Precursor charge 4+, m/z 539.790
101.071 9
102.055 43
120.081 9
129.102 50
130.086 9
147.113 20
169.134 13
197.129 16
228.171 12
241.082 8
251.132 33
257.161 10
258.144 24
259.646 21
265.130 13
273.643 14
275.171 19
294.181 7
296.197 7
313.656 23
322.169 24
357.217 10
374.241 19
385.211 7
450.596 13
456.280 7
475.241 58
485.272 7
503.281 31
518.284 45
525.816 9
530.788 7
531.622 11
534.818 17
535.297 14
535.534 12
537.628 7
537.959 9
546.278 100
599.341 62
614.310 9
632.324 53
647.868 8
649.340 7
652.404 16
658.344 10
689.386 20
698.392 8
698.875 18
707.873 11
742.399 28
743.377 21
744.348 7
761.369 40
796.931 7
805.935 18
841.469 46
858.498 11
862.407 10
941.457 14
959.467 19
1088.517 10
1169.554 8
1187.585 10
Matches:
1) GRFNAPVVKVEPTEEEVQK, probability 99%
Calculated monoisotopic mass: 2155.1273 Da
Intensity explained: 87%
Bonds covered: 15 of 18
Source protein: Translation initiation factor IF-2 (infB, F0RCH9)
Residues: 302-320
Peak identities:
546.278 → b5
599.341 → b11²⁺
475.241 → b4
632.324 → y5
129.102 → y1-H2O
841.469 → b8
518.284 → a5
102.055 → E immonium
761.369 → y6
503.281 → y4
742.399 → b7
258.144 → y2-NH3
322.169 → b6²⁺
313.656 → b6-NH3²⁺
689.386 → b13-H2O²⁺
147.113 → y1
374.241 → y3
275.171 → y2
959.467 → y8
805.935 → y14²⁺
698.875 → y12-H2O²⁺
534.818 → b10²⁺
652.404 → int PVVKVE
197.129 → int PV
941.457 → y8-H2O
273.643 → b5²⁺
265.130 → b5-NH3²⁺
169.134 → int PV-CO
228.171 → int VK
535.534 → prec-NH3⁴⁺
707.873 → y12²⁺
257.161 → y2-H2O
357.217 → y3-NH3
1088.517 → y9
1187.585 → y10
658.344 → y11²⁺
862.407 → y7
614.310 → y5-H2O
130.086 → y1-NH3
101.071 → Q immonium
537.959 → y14³⁺+i
525.816 → b10-H2O²⁺
120.081 → F immonium
647.868 → b12²⁺
698.392 → b13²⁺
649.340 → y11-H2O²⁺
796.931 → y14-H2O²⁺
456.280 → int VKVE
537.628 → y14³⁺
744.348 → y6-NH3
485.272 → y4-H2O
296.197 → int PVV

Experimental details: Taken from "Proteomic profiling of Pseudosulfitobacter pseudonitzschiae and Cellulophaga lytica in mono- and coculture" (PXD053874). Species in the dataset: Cellulophaga lytica and Pseudosulfitobacter pseudonitzschiae. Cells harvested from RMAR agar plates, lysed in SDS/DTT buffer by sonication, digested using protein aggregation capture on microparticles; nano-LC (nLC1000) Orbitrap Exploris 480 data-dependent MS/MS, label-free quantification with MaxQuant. Recorded for this sample: material: cells from agar colonies; medium: RMAR agar (1.2% agar). Proteins were proteolysed with trypsin. Spectra were recorded on Orbitrap Exploris 480 using HCD fragmentation.